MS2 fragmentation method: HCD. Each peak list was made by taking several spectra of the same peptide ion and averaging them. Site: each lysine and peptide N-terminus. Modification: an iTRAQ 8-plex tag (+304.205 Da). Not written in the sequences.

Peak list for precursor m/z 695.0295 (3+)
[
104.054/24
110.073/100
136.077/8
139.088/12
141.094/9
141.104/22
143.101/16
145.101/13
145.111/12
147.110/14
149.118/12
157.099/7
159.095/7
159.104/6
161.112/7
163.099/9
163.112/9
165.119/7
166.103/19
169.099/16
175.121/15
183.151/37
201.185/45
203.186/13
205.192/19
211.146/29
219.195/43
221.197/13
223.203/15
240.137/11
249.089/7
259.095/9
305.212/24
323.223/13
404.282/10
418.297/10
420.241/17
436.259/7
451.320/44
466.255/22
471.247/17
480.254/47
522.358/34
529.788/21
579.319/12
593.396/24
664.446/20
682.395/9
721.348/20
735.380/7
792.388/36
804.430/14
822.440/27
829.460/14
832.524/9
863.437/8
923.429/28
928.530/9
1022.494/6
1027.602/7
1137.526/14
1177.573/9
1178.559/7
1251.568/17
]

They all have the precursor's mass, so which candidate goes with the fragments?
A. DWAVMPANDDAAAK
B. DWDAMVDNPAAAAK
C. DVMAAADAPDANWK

Selected: B, DWDAMVDNPAAAAK. Matched b and y ions stand at 5 for A, 11 for B and 3 for C.

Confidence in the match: almost certain, 99%
Peak labels:
immonium M 104.054
immonium W 159.095
internal PAA 240.137
tag ion 305.212
b1+ 420.241
y1+ 451.320
y2+ 522.358
y3+ 593.396
b3+ 721.348
b4+ 792.388
y6+ 832.524
b5+ 923.429
b6+ 1022.494
b7+ 1137.526
b8+ 1251.568